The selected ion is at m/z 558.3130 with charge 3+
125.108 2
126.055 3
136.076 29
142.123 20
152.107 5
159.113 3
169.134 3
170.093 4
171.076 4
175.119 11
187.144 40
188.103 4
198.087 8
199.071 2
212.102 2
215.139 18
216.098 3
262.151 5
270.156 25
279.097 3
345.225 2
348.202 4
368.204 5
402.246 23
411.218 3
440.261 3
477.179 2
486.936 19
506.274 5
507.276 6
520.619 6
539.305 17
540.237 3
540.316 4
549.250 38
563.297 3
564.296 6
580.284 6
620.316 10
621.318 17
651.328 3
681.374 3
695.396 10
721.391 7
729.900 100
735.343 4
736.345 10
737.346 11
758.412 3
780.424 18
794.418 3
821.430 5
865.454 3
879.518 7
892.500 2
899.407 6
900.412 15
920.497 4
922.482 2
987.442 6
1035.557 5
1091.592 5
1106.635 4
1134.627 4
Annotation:
mz,ion
175.119,y1
187.144,a2
212.102,internal PN
215.139,b2
270.156,y5²⁺
345.225,y3
348.202,y7²⁺
368.204,internal PNR
402.246,y4
440.261,y9²⁺
486.936,y14³⁺
520.619,y15³⁺
539.305,y5
580.284,internal PNRPD
681.374,y13²⁺
695.396,y7
721.391,y14-NH3²⁺
729.900,y14²⁺
780.424,y15²⁺
794.418,b7
865.454,b8
879.518,y9
1035.557,b10
1091.592,y11
1106.635,a11
1134.627,b11
ID: ITPNRPDALGVHGVAR 0.99
Elemental formula: C72H121N25O21 | Theoretical neutral mass: 1671.9169 Da | Bond coverage: 12 of 15 | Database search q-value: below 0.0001 | Protein: Phenylalanine--tRNA ligase beta subunit (pheT, A1B4B0) | Location: 166-181 | Observed mass: 1671.917 Da | Stretches of unproven order: N4-R5, P6-D7, V14-A15
Further peaks fit a co-eluting peptide: QSYDGGPFSR (2+), giving b2 216.098, y2 262.151, y4 506.274, y5 563.297, y6 620.316, y7 735.343

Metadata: The sample comes from Paracoccus denitrificans PD1222. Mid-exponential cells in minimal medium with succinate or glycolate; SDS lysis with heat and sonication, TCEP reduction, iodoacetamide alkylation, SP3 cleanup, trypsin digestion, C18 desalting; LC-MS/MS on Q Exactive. Proteins were cut into peptides with trypsin. Measured on Q Exactive.